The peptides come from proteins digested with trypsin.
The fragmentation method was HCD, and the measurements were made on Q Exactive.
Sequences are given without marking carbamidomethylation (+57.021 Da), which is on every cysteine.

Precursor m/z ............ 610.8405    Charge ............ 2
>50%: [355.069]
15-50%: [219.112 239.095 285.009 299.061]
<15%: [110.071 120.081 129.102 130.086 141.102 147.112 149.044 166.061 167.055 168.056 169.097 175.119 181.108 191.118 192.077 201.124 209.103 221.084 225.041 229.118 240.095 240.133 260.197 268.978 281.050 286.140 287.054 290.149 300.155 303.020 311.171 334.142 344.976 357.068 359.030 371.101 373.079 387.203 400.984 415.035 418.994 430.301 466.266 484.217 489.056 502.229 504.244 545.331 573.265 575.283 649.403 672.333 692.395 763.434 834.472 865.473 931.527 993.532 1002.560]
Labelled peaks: y1 at 147.112 | y2 at 260.197 | y4 at 430.301 | y5 at 545.331 | y6 at 692.395 | y7 at 763.434 | y8 at 834.472 | y9 at 931.527 | y9(2+) at 466.266 | y10 at 1002.560 | b2 at 219.112 | b3 at 290.149 | b4 at 387.203 | y1-H2O at 129.102 | y1-NH3 at 130.086 | a2 at 191.118 | int. AAP at 240.133 | int. DAV at 286.140 | int. AAPA at 311.171 | int. AFD at 334.142 | int. PAAFD at 502.229 | int. PAAFDA at 573.265 | imm. F at 120.081
Suggested sequence: FAAPAAFDAVLK
Chance of being right: 0.99
PTMs: none
Monoisotopic mass: 1219.6601 Da
Error: +5.2 ppm
Bonds covered: 9 of 11
Measured neutral mass: 1219.666 Da